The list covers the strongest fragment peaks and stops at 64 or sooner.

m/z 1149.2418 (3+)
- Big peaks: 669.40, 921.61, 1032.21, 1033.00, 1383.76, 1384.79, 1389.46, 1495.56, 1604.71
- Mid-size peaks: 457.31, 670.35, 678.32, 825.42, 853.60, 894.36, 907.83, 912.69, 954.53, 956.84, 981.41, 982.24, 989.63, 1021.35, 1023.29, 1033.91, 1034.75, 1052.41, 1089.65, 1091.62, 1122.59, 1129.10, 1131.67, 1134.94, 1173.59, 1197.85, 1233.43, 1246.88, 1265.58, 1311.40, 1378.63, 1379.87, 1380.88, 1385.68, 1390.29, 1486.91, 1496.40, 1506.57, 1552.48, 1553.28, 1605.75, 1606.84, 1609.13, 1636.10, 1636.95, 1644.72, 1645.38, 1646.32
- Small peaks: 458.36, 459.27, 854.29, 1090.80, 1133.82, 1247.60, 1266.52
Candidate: (tmt)-LNPDGVETVNDTK(tmt)PELNVASSEGGEMER
Certainty: confident
Theoretical neutral mass: 3444.7084 Da | Backbone bonds with an ion: 16 of 27 | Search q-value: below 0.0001 | Protein's organism: Homo sapiens
Interpreted peaks:
678.32,y6
894.36,y8
981.41,y9
1052.41,y10
1265.58,y12
1378.63,y13
1604.71,y15
1032.21,y17++
1089.65,y18++
1246.88,y21++
907.83,y23+++
1389.46,y24++
1495.56,y26++
1552.48,y27++
457.31,b2
669.40,b4
825.42,b6
954.53,b7
1383.76,b11
921.61,b13++
1034.75,b15++
1197.85,b18++
1233.43,b19++
1506.57,b25++
1247.60,y12-H2O
670.35,b4 isotope
982.24,y9 isotope
1266.52,y12 isotope
1605.75,y15 isotope

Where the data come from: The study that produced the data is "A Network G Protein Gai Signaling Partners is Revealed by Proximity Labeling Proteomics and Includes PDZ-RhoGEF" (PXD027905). Species: Homo sapiens. Digestion of the proteins employed trypsin. Spectra from Orbitrap Fusion, fragmentation method CID. Fragments were measured at unit resolution, so match them within 0.5 m/z.